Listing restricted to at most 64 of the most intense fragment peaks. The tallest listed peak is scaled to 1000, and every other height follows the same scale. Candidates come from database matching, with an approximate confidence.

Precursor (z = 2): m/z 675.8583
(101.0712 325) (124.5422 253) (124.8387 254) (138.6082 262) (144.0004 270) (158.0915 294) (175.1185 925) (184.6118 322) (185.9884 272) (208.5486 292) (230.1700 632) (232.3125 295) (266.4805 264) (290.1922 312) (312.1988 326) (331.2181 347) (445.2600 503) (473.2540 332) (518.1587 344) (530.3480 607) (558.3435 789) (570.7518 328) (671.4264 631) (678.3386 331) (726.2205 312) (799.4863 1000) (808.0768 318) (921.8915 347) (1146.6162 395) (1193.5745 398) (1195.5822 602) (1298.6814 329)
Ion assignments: [(175.1185, "y1 +R"), (331.2181, "b1 +[TMT6plex]-T"), (445.2600, "b2 +N"), (558.3435, "b3 +L"), (671.4264, "b4 +L"), (799.4863, "b5 +Q"), (158.0915, "y1-17"), (530.3480, "a3"), (101.0712, "imm. Q"), (230.1700, "intact tag")]
Peptide call: [TMT6plex]-TNLLQVC[Methylthio]ER
Est. probability: 99%
Molecular formula: C53[13C]4H100N15[15N]O17S2
Error: +1.6 ppm
Intensity explained: 46%
Cleavages seen: 6 of 8
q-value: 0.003
Neutral mass: 1349.702 Da
Residues the ladder does not order: V6-E8

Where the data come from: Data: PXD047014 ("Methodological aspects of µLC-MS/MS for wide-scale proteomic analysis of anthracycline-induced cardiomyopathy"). This one is from Oryctolagus cuniculus. Proteins were subjected to digestion with trypsin. The peptide ions were fragmented by HCD; the mass spectrometer was Q Exactive.